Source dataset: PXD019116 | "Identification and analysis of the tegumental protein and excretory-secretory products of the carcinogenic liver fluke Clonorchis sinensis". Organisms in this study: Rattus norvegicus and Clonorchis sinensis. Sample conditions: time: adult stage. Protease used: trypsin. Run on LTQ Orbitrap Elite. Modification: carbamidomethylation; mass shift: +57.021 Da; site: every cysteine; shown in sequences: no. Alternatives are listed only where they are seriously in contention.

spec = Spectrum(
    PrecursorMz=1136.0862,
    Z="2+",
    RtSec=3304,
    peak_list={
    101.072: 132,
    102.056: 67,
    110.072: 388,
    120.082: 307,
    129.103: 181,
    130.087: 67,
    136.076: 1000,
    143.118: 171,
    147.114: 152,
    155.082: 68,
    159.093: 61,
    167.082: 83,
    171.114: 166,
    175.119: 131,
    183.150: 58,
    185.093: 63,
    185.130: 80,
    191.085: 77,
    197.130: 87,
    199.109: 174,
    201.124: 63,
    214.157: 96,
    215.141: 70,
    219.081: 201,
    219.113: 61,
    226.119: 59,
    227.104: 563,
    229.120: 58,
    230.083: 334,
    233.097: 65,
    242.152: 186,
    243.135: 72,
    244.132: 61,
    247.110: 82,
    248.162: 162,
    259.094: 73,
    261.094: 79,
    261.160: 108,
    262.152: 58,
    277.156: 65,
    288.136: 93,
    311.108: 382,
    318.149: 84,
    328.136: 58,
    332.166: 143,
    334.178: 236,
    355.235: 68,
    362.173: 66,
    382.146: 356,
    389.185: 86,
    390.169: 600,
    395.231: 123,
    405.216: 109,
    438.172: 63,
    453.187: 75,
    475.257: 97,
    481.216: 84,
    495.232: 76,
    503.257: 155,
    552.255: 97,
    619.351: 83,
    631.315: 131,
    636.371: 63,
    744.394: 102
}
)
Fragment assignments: 147.114 is y(1)+ +K; 248.162 is y(2)+ +T; 395.231 is y(3)+ +F; 636.371 is y(5)+ +QL; 171.114 is b(2)+ +AV; 334.178 is b(3)+ +Y; 481.216 is b(4)+ +M(ox); 552.255 is b(5)+ +A; 129.103 is y(1)-H2O+; 130.087 is y(1)-NH3+; 619.351 is y(5)-NH3+; 143.118 is a(2)+; 332.166 is internal-M(ox)AL; 355.235 is internal-IQL; 382.146 is internal-YM(ox)A; 390.169 is internal-YPE; 405.216 is internal-YIQ; 495.232 is internal-YM(ox)AL; 503.257 is internal-PEYI; 631.315 is internal-PEYIQ; 744.394 is internal-PEYIQL; 101.072 is imm(Q); 102.056 is imm(E); 120.082 is imm(F); 136.076 is imm(Y)
ID: AVYM(ox)ALFSAYPEYIQLFTK [fairly high]
PTMs: oxidation on M4; Molecular formula: C110H159N21O29S; Theoretical neutral mass: 2270.1333 Da; Precursor mass error: +10.8 ppm; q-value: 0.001; Order not shown by the fragments: A1-V2, L6-I14, Q15-L16